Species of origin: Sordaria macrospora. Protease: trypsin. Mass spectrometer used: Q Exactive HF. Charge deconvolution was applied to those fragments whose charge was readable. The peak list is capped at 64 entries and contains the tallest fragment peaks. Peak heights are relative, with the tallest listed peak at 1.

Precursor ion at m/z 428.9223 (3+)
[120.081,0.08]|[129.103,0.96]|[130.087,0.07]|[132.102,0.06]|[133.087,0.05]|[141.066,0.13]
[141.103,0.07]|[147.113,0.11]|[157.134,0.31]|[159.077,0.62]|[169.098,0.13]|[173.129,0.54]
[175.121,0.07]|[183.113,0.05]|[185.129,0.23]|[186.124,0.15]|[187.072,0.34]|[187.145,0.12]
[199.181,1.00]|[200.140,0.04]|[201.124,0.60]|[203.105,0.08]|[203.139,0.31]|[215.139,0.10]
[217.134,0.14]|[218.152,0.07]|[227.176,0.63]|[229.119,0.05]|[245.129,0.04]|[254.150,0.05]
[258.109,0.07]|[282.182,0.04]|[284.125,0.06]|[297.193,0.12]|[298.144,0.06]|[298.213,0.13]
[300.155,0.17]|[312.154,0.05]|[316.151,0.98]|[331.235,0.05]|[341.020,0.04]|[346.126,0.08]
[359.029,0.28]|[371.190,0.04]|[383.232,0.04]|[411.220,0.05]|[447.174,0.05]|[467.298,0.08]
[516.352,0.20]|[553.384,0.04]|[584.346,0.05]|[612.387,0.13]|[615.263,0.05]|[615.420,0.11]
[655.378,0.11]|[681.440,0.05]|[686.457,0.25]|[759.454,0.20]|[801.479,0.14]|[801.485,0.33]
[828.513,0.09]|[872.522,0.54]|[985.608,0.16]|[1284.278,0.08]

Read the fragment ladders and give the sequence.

For precursor m/z 428.9223 and charge 3+: neutral mass 1283.745 Da.

y-ion series, C-terminus onward, starting at 19.018 (water plus a proton):
y1 147.113: +128.095 = K
y2 218.152: +71.039 = A
y3 331.235: +113.083 = L/I
y4 516.352: +185.117 = K(+57.02)
y5 615.420: +99.068 = V
y6 686.457: +71.037 = A
y7 801.485: +115.028 = D
y8 872.522: +71.037 = A
y9 985.608: +113.086 = L/I
From the final y ion to the whole peptide (MH+): 299.14 = possibly L/I + W (order not shown)

b ions in order from the N-terminus, measured from a proton (1.007):
b ion 187.072: +186.065 = possibly W, or A + D, or E + G (order not shown)
b ion 300.155: +113.083 = L/I

Together the steps give {186.065}LLADAVK[+57.0215]LAK, with each open stretch written as its mass. Each L may be isoleucine.

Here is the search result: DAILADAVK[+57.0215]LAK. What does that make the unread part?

186.065: DA, 186.064 by calculation
Calculated mass 1283.745 Da; observed 1283.745 Da.

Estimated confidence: 90%
Fragment ions: [(147.113, "y1"), (218.152, "y2"), (331.235, "y3"), (516.352, "y4"), (615.420, "y5"), (686.457, "y6"), (801.485, "y7"), (872.522, "y8"), (985.608, "y9"), (187.072, "b2"), (300.155, "b3"), (129.103, "y1-18"), (130.087, "y1-17"), (200.140, "y2-18"), (201.124, "y2-17"), (159.077, "a2"), (258.109, "int ADA"), (298.213, "int AIL"), (371.190, "int LADA")]